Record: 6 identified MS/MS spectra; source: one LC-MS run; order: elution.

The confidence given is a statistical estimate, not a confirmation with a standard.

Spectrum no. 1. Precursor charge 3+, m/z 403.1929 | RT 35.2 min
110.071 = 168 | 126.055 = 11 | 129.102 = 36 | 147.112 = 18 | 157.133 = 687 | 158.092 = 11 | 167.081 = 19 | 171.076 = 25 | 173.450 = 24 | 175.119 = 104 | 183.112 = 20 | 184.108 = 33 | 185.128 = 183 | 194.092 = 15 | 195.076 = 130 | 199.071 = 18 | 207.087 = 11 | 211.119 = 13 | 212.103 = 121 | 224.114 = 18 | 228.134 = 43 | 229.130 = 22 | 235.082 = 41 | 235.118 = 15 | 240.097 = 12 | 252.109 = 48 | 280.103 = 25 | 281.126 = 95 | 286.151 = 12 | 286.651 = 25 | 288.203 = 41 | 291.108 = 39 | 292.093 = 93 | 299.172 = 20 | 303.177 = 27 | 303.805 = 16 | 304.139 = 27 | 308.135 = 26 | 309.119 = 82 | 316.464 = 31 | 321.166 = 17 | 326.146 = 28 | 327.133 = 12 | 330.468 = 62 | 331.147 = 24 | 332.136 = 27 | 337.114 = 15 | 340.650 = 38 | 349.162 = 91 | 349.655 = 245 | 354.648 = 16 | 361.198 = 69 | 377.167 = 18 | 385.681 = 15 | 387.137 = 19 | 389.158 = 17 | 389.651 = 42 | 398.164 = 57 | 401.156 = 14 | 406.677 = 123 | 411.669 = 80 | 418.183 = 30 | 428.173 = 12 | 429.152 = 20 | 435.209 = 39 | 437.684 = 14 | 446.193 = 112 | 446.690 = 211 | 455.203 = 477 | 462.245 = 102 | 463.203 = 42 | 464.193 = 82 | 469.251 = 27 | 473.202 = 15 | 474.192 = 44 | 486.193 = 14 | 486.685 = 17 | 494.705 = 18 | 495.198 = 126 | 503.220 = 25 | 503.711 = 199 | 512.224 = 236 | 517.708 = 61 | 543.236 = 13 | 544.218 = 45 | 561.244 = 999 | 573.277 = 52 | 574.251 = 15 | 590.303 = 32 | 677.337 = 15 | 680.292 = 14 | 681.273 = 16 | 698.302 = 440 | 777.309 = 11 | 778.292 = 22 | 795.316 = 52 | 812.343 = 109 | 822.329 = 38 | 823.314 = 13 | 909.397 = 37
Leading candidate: ALNPNHPC[+58.0055]QR (confidence 0.90)
Fragment assignments: imm H at 110.07, a2 at 157.13, y1-NH3 at 158.09, y1 at 175.12, int. NP-CO at 184.11, b2 at 185.13, int. NP at 212.10, int. NH-CO at 224.11, int. LN at 228.13, int. HP at 235.12, int. NH at 252.11, y4^2 at 281.13, y2-NH3 at 286.15, b3 at 299.17, y2 at 303.18, y7^3 at 303.81, int. NPN at 326.15, int. PNH at 349.16, y5^2 at 349.66, y6-NH3^2 at 398.16, y6^2 at 406.68, y7-NH3^2 at 446.69, y7^2 at 455.20, int. NPNH at 463.20, y3 at 464.19, y8-NH3^2 at 503.71, y8^2 at 512.22, y4-H2O at 543.24, y4-NH3 at 544.22, y4 at 561.24, y5-NH3 at 681.27, y5 at 698.30, y6-NH3 at 795.32, y6 at 812.34, y7 at 909.40

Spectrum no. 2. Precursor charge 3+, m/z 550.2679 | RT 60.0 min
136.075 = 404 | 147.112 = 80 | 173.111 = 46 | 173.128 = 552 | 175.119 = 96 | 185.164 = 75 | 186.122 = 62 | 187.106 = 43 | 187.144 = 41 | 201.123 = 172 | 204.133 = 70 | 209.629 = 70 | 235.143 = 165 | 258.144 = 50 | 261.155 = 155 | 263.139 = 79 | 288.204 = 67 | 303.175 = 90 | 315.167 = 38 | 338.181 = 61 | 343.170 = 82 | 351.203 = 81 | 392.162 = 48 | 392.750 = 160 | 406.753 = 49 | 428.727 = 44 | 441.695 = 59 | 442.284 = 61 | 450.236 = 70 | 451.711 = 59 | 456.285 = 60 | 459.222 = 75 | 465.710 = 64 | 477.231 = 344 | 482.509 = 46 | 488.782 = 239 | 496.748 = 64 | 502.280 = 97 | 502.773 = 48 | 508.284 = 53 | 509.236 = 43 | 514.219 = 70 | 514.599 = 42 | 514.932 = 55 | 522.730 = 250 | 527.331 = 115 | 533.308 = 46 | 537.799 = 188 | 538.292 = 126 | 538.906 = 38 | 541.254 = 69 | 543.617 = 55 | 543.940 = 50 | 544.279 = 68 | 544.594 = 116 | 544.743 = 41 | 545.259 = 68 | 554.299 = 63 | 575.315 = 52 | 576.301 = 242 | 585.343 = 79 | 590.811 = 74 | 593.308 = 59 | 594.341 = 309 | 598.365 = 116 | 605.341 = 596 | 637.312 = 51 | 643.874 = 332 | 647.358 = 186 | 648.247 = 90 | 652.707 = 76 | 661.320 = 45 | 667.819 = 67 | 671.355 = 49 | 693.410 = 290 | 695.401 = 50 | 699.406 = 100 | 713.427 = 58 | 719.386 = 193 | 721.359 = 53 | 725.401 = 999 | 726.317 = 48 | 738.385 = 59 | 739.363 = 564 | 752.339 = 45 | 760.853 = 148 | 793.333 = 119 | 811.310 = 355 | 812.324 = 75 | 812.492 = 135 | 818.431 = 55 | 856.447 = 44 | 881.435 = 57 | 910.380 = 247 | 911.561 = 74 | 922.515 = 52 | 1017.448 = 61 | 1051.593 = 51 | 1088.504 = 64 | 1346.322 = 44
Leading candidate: KADFVAC[+58.0055]HNPAYVR (confidence 0.90)
Protein's organism: Enterocloster citroniae
Fragment assignments: imm Y at 136.08, y1 at 175.12, y5^2 at 303.18, b3 at 315.17, y7^2 at 428.73, b8^2 at 465.71, y4 at 508.28, y8^2 at 509.24, b9-NH3^2 at 514.22, b9^2 at 522.73, b5-NH3 at 544.28, precursor-NH3^3 at 544.59, y9^2 at 544.74, y5 at 605.34, y11^2 at 667.82, y6 at 719.39, y13-NH3^2 at 752.34, y13^2 at 760.85, y7 at 856.45, y8 at 1017.45, y9 at 1088.50

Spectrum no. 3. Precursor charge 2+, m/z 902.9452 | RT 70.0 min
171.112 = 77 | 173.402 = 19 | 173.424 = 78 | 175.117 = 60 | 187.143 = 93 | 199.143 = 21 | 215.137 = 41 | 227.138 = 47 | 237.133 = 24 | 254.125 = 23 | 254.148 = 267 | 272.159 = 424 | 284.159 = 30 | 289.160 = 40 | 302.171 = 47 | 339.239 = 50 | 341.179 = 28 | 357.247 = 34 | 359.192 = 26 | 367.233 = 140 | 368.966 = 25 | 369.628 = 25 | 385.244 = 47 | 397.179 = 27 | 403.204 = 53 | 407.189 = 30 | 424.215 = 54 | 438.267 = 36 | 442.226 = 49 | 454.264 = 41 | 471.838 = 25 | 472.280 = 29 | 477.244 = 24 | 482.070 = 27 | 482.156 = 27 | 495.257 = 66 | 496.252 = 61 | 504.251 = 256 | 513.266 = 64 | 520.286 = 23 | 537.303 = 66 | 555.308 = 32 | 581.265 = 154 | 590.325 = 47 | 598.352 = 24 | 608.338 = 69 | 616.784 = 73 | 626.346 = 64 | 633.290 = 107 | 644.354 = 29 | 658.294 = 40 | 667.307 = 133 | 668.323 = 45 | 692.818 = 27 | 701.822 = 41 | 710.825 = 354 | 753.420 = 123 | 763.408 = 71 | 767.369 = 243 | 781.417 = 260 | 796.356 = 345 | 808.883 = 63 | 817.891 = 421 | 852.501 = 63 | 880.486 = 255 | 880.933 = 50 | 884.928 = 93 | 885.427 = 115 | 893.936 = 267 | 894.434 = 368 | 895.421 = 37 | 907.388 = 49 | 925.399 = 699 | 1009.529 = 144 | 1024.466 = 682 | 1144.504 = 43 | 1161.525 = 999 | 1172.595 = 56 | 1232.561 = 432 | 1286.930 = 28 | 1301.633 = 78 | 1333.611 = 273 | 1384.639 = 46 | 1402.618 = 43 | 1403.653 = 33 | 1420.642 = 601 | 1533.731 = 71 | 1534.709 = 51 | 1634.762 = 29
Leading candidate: GITISTAHVEYETNNR (confidence 0.99)
Matched intensity: 85% | Bond coverage: 14 of 15 | Protein's organism: Enterocloster hominis | Residues the ladder does not order: G1-I2
Fragment assignments: b2 at 171.11, y1 at 175.12, int. IT-CO at 187.14, int. IT at 215.14, int. HV at 237.13, b3-H2O at 254.15, b3 at 272.16, int. TIS-H2O at 284.16, y2 at 289.16, int. TIS at 302.17, a4 at 357.25, b4-H2O at 367.23, b4 at 385.24, int. STAH at 397.18, y3 at 403.20, b5-H2O at 454.26, b5 at 472.28, y4 at 504.25, b6-H2O at 555.31, y9^2 at 581.27, y10^2 at 616.78, b7-H2O at 626.35, y5 at 633.29, b7 at 644.35, y11^2 at 667.31, y12-H2O^2 at 701.82, y12^2 at 710.83, a8 at 753.42, b8-H2O at 763.41, y13^2 at 767.37, b8 at 781.42, y6 at 796.36, y14-H2O^2 at 808.88, y14^2 at 817.89, b9 at 880.49, precursor-H2O^2 at 893.94, precursor-NH3^2 at 894.43, y7-H2O at 907.39, y7 at 925.40, b10 at 1009.53, y8 at 1024.47, y9-NH3 at 1144.50, y9 at 1161.53, b11 at 1172.60, y10 at 1232.56, b12 at 1301.63, y11 at 1333.61, y12-H2O at 1402.62, y12 at 1420.64, y13 at 1533.73, y14 at 1634.76

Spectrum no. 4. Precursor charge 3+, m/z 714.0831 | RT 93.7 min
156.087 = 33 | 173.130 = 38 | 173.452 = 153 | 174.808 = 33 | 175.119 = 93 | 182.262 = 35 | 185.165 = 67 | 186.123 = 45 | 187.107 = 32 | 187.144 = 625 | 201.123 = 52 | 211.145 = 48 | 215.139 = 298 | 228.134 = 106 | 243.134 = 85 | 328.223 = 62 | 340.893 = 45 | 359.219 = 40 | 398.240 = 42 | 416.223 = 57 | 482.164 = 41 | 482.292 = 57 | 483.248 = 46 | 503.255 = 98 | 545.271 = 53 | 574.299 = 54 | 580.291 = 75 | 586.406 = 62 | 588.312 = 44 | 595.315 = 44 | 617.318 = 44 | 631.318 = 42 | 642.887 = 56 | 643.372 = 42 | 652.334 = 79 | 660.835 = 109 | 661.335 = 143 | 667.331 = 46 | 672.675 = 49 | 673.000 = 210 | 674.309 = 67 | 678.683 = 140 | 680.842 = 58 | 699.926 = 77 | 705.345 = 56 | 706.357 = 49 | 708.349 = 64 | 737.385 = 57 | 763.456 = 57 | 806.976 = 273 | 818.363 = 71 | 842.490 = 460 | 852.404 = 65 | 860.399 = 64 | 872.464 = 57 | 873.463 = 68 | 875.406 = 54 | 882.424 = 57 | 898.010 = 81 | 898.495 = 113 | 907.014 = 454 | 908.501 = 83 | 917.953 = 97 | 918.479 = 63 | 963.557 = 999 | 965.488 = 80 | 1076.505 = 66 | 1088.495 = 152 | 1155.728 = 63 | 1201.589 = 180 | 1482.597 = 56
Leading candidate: TIIEASQLELNDKVVAIKR (confidence 0.99)
Matched intensity: 51% | Bond coverage: 9 of 18 | Protein's organism: [Clostridium] asparagiforme | Residues the ladder does not order: T1-I2, Q7-L8, L10-V14, V15-K18
Fragment assignments: y1 at 175.12, a2 at 187.14, b2 at 215.14, int. LN at 228.13, int. IE at 243.13, b3 at 328.22, y5 at 586.41, y11^2 at 642.89, y13^2 at 763.46, y14^2 at 806.98, y15^2 at 842.49, y16-H2O^2 at 898.01, y16-NH3^2 at 898.50, y16^2 at 907.01, y17^2 at 963.56, y10 at 1155.73

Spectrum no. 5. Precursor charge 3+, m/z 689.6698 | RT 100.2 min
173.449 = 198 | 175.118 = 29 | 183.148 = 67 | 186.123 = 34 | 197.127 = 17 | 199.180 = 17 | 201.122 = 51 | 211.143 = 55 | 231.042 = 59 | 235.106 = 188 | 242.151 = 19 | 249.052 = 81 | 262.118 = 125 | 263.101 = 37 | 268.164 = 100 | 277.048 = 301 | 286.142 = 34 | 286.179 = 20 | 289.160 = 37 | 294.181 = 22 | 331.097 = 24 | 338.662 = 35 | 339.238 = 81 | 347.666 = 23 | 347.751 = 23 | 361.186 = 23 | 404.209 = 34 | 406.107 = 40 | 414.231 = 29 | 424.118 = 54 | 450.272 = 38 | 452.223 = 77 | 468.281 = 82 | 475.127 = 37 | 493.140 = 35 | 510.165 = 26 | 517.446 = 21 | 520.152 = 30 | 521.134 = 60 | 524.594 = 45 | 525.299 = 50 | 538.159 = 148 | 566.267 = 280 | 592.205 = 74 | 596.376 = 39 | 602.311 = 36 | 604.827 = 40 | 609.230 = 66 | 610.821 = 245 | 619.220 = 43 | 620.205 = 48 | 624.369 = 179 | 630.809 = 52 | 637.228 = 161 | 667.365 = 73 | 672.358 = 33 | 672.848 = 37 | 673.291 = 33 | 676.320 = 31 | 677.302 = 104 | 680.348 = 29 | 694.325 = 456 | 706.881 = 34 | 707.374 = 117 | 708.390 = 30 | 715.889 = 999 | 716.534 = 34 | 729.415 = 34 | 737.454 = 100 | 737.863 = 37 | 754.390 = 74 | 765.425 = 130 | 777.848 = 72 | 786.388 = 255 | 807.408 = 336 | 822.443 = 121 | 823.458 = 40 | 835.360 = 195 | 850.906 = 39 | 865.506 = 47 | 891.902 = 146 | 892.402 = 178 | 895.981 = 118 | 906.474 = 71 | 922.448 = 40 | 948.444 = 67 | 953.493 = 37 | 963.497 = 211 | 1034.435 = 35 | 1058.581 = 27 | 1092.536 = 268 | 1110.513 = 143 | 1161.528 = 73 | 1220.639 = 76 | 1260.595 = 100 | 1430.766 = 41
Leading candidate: C[+58.0055]DFNVPLKEGVIQNYNR (confidence 0.90)
Fragment assignments: y1 at 175.12, int. PL-CO at 183.15, int. VP at 197.13, int. PL at 211.14, int. DF-CO at 235.11, int. IQ at 242.15, a2 at 249.05, int. FN at 262.12, int. DF at 263.10, b2 at 277.05, y2 at 289.16, int. PLK at 339.24, y5^2 at 347.67, int. FNV at 361.19, y6^2 at 404.21, b3-H2O at 406.11, int. KEGV at 414.23, b3 at 424.12, y3 at 452.22, int. PLKE at 468.28, a4 at 510.17, b4-H2O at 520.15, b4-NH3 at 521.13, int. PLKEG at 525.30, b4 at 538.16, y4 at 566.27, y10-NH3^2 at 602.31, a5 at 609.23, y10^2 at 610.82, b5-H2O at 619.22, b5-NH3 at 620.21, int. PLKEGV at 624.37, b5 at 637.23, y11^2 at 667.37, y5-NH3 at 677.30, y5 at 694.33, y12-H2O^2 at 706.88, y12-NH3^2 at 707.37, y12^2 at 715.89, y13^2 at 765.43, y6 at 807.41, y14^2 at 822.44, y15^2 at 895.98, y7 at 906.47, y16^2 at 953.49, y8 at 963.50, y9 at 1092.54, b10 at 1161.53, y10 at 1220.64, b11 at 1260.60, y12 at 1430.77

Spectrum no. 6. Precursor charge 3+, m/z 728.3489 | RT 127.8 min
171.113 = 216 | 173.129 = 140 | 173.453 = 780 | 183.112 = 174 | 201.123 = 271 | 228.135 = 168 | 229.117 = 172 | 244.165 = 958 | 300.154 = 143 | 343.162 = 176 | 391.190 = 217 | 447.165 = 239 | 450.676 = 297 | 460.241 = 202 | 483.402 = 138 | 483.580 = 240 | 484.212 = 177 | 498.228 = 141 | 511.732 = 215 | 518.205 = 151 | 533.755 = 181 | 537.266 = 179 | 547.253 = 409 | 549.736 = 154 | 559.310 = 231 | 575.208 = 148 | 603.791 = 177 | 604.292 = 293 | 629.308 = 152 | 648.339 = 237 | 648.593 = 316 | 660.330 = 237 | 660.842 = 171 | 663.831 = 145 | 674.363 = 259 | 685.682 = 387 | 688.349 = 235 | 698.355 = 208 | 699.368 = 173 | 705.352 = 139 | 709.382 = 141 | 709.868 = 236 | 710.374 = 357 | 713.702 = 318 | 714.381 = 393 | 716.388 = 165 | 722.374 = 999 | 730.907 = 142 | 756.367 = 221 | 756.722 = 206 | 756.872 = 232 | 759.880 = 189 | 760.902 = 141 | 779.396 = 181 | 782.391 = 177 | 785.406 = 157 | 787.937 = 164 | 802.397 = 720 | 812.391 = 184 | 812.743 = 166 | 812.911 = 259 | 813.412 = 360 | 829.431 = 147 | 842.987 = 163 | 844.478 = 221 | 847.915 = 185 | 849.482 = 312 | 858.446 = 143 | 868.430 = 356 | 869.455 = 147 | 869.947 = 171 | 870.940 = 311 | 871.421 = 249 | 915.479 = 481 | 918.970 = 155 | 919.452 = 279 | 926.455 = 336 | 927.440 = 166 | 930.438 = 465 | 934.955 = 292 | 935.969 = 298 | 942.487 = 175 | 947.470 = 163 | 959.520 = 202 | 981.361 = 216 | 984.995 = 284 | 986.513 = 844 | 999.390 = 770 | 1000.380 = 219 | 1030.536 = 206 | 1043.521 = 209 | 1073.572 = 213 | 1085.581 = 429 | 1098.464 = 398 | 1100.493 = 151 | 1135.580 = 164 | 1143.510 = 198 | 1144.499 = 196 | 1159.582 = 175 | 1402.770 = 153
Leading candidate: QMFGAEGYDVVAINDLTDPK (confidence 0.90)
Matched intensity: 22% | Bond coverage: 8 of 19 | Residues the ladder does not order: Q1-D9, D15-L16, T17-D18, P19-K20
Fragment assignments: y2 at 244.17, int. IND at 343.16, b4-NH3 at 447.17, y4 at 460.24, b5-NH3 at 518.21, y6 at 688.35, y7 at 802.40, y8 at 915.48, b9-H2O at 981.36, y9 at 986.51, b9 at 999.39, y10 at 1085.58, b10 at 1098.46

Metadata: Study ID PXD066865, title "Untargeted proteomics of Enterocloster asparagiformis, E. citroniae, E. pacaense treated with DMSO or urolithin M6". The sample: material: cell lysate; treatment: vehicle (DMSO); time: 4 h. Proteolysis: trypsin. These spectra were measured on Orbitrap Fusion.